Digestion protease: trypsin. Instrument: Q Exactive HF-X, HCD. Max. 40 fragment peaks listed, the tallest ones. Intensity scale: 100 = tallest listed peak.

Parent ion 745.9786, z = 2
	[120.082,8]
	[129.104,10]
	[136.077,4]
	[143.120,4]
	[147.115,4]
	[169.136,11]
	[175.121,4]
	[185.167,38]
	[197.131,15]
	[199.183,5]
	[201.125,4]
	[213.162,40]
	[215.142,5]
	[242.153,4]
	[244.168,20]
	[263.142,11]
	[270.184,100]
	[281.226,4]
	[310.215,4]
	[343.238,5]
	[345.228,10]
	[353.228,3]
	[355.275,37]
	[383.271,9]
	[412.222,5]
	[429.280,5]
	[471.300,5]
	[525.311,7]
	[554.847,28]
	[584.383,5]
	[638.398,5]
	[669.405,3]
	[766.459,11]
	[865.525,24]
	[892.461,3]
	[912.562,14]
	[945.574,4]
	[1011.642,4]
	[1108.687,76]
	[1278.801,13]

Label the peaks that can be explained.
147.12  y1 +K
244.17  y2 +P
343.24  y3 +V
471.30  y4 +Q
584.38  y5 +L
912.56  y8 +SQI
1108.69  y10 +PV
554.85  y10²⁺
1278.80  y12 +GL
213.16  b2 +IV
270.18  b3 +G
383.27  b4 +L
129.10  y1-H2O
185.17  a2
355.28  a4
169.14  internal PV-CO
197.13  internal PV
242.15  internal QI
310.22  internal LPV
412.22  internal PVSQ
525.31  internal PVSQI
638.40  internal PVSQIL

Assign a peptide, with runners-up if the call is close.
1. IVGLPVSQILQVPK	near certain, 99%

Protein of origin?
Sugar-binding domain-containing protein (KII88_05225, A0AB35FZ24, Leuconostoc gelidum), residues 258 to 271.

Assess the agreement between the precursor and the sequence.
The error is +13.0 ppm relative to the theoretical m/z of 745.9689.

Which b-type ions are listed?
b2, b3 and b4.

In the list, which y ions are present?
y1, y2, y3, y4, y5, y8, y10 and y12.